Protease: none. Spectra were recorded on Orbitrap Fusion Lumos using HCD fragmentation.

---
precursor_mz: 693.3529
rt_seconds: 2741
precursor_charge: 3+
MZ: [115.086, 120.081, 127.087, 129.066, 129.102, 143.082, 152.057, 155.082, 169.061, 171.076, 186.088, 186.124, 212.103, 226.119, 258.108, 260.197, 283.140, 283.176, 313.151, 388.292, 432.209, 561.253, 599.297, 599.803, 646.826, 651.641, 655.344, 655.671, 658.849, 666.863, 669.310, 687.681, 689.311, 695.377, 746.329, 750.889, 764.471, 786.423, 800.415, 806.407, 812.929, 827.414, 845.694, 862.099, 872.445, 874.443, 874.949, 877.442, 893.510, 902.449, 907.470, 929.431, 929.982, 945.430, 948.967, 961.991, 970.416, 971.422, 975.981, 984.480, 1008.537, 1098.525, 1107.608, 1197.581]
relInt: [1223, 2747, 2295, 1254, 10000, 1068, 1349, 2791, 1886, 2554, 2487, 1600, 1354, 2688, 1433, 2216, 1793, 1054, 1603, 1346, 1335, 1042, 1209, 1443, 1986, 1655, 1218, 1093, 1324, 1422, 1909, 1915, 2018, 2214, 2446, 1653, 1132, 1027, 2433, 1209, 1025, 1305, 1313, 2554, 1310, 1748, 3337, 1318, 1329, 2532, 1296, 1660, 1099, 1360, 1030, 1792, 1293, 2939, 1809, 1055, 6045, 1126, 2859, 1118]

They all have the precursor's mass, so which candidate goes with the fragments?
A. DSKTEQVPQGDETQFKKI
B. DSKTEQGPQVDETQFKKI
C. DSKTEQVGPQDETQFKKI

B. Matched b and y ions per candidate: 10 for A, 13 for B and 10 for C.

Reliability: very high
Marked peaks: 120.081 = immonium F, 260.197 = y2, 283.140 = int. QGP, 313.151 = b3-H2O, 388.292 = y3, 432.209 = b4, 561.253 = b5, 666.863 = y11++, 687.681 = parent-NH3+++, 689.311 = b6, 695.377 = y12++, 746.329 = b7, 750.889 = y13-NH3++, 764.471 = y6, 874.443 = y15++, 874.949 = y15++ M+1, 893.510 = y7, 929.982 = y16-NH3++, 1008.537 = y8, 1107.608 = y9